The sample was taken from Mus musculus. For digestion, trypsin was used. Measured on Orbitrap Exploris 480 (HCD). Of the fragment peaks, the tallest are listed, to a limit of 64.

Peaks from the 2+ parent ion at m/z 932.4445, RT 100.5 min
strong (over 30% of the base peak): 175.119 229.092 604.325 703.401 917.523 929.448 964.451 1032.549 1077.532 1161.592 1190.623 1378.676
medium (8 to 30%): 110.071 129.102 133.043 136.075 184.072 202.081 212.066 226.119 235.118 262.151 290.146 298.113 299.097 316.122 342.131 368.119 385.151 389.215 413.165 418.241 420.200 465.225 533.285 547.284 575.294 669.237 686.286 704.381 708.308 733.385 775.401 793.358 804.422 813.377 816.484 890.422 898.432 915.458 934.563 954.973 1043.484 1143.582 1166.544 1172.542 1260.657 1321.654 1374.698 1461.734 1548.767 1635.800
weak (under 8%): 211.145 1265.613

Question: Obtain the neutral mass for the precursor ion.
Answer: 1862.874 Da, which is the difference m/z − 1.00728 multiplied by 2.

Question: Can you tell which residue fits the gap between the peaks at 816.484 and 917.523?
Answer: Taking the difference yields 101.039, in agreement with threonine (T), residue mass 101.048.

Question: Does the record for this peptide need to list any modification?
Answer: None.

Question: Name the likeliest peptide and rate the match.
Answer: NNSSSNVEDTIVALNMR
Confidence in the match: 99%
Not ruled out: none in contention

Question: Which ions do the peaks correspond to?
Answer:
y1 175.12
int(NS-H2O) 184.07
int(NS) 202.08
b2-NH3 212.07
b2 229.09
b3-H2O 298.11
b3-NH3 299.10
b3 316.12
b4-H2O 385.15
y3 420.20
y4 533.29
y5 604.33
y7 816.48
y8 917.52
y9 1032.55
y10-H2O 1143.58
y10 1161.59
y11 1260.66
y12 1374.70
y13 1461.73
y14 1548.77
y15 1635.80
Probable second peptide in the scan: GLPHNQDFPAHENQPLLLTSGC[Carbamidomethyl]QENPQEWVDR, 4+, precursor 932.44. Ions: y2 290.15, y3 389.22, y4 575.29, y7 929.45, y8 1043.48